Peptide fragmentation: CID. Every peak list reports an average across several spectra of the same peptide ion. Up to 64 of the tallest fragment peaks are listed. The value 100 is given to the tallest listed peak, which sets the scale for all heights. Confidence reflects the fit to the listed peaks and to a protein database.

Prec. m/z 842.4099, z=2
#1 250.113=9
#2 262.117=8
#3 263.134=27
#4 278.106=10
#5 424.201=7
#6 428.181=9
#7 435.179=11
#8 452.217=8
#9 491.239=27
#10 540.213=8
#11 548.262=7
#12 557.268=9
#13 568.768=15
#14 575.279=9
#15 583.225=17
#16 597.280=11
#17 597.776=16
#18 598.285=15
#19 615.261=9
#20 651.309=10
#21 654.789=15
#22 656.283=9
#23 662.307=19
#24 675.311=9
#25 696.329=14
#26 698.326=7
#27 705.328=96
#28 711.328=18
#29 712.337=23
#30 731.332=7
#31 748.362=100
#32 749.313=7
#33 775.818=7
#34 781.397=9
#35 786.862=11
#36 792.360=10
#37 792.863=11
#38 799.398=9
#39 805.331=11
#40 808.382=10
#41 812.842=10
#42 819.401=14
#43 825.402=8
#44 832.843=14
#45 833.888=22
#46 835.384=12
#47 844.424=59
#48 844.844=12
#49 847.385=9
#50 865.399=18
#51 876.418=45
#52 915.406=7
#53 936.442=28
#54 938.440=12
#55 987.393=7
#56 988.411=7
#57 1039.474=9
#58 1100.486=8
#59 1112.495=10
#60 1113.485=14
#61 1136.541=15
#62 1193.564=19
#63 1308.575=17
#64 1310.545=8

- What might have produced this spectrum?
  VYIDGPYGAPAQNYR
ID confidence: very high

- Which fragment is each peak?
  250.113 = int(NY-28); 263.134 = b2; 278.106 = int(NY); 452.217 = y3; 491.239 = b4; 548.262 = b5; 557.268 = int(PYGAPA); 568.768 = y10(2+); 597.280 = y11(2+); 597.776 = y11(2+)+i; 598.285 = y11(2+)+2i; 651.309 = y5; 654.789 = y12(2+); 711.328 = y13(2+); 731.332 = y6-17; 748.362 = y6; 792.863 = y14(2+); 808.382 = b7; 819.401 = y7; 833.888 = precursor-17(2+); 847.385 = b8-18; 865.399 = b8; 876.418 = y8; 936.442 = b9; 1039.474 = y9; 1136.541 = y10; 1193.564 = y11; 1308.575 = y12

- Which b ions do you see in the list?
  b2, b4, b5, b7, b8 and b9.

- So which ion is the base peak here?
  The ion observed at m/z 748.362 is y6. It represents the last 6 residues (PAQNYR), charge 1+.

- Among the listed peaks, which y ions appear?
  y3, y5, y6, y7, y8, y9, y10, y11, y12, y13 and y14.

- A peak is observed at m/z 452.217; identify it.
  The signal at m/z 452.217 corresponds to y3, namely the last 3 residues (NYR), charge 1+.